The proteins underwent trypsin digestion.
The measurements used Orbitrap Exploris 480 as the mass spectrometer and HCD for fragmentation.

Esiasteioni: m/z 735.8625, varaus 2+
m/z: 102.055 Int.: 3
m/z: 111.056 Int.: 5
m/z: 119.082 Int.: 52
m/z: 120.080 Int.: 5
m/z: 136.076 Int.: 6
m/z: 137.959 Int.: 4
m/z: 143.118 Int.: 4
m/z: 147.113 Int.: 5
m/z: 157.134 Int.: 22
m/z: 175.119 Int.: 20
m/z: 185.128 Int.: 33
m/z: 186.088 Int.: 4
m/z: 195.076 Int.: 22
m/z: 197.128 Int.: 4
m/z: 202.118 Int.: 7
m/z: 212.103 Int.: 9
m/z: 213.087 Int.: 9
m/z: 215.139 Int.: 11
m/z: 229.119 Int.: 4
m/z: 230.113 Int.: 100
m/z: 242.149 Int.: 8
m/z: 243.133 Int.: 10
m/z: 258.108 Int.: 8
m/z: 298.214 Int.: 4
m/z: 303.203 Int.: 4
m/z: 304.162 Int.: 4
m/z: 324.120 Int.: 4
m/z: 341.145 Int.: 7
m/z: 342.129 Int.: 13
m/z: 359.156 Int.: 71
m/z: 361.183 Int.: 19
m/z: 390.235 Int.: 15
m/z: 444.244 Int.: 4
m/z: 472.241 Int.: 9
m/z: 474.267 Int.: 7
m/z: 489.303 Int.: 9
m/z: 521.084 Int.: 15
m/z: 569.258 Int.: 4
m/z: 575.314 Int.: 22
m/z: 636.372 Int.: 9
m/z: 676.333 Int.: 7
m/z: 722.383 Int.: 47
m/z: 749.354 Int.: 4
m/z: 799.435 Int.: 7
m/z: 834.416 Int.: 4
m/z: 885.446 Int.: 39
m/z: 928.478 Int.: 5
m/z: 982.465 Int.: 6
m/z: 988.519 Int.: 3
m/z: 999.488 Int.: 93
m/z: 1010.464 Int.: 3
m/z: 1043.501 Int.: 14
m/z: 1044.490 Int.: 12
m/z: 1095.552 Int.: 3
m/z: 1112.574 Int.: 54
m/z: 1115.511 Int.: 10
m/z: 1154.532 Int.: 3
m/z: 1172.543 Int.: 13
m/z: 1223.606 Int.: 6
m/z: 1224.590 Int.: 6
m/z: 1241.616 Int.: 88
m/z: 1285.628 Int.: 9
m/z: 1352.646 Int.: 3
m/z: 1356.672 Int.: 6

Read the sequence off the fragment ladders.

The precursor at m/z 735.8625 with charge 2+ has a neutral mass of 1469.710 Da.

y fragments, read from the C-terminus, starting with one water and one proton (19.018):
y1 175.119: +156.101 = R
y2 304.162: +129.043 = E
y3 361.183: +57.021 = G
y4 474.267: +113.084 = L/I
y5 575.314: +101.047 = T
y6 722.383: +147.069 = F
y7 885.446: +163.063 = Y
y8 999.488: +114.042 = N
y9 1112.574: +113.086 = L/I
y10 1241.616: +129.042 = E
The last y ion falls 229.10 short of MH+, which corresponds to possibly Q + T

Here is the b series, read from the N-terminus and starting from a proton (1.007):
b2 230.113: +229.106 = possibly Q + T
b3 359.156: +129.043 = E
b4 472.241: +113.085 = L/I
b6 749.354: +277.113 = possibly N + Y

Result: [229.106 Da]ELNYFTLGER, incomplete where a mass is shown. Mass does not tell L from I, so L stands for either.

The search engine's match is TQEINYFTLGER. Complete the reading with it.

TQ accounts for the 229.106 gap (calc. 229.106).
The peptide's calculated mass is 1469.715 Da.

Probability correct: 99%
Peak identities:
m/z 230.113: b2
m/z 999.488: y8
m/z 1241.616: y10
m/z 359.156: b3
m/z 1112.574: y9
m/z 722.383: y6
m/z 885.446: y7
m/z 575.314: y5
m/z 175.119: y1
m/z 361.183: y3
m/z 342.129: b3-NH3
m/z 215.139: int. TL
m/z 243.133: int. EI
m/z 213.087: b2-NH3
m/z 212.103: b2-H2O
m/z 472.241: b4
m/z 258.108: int. QE
m/z 474.267: y4
m/z 341.145: b3-H2O
m/z 202.118: a2
m/z 676.333: y11-H2O(2+)
m/z 1224.590: y10-NH3
m/z 1223.606: y10-H2O
m/z 136.076: Y immonium
m/z 982.465: y8-NH3
m/z 120.080: F immonium
m/z 749.354: b6
m/z 569.258: b5-NH3
m/z 444.244: a4
m/z 304.162: y2
m/z 197.128: int. TL-H2O
m/z 1095.552: y9-NH3
m/z 1352.646: y11-NH3
m/z 102.055: E immonium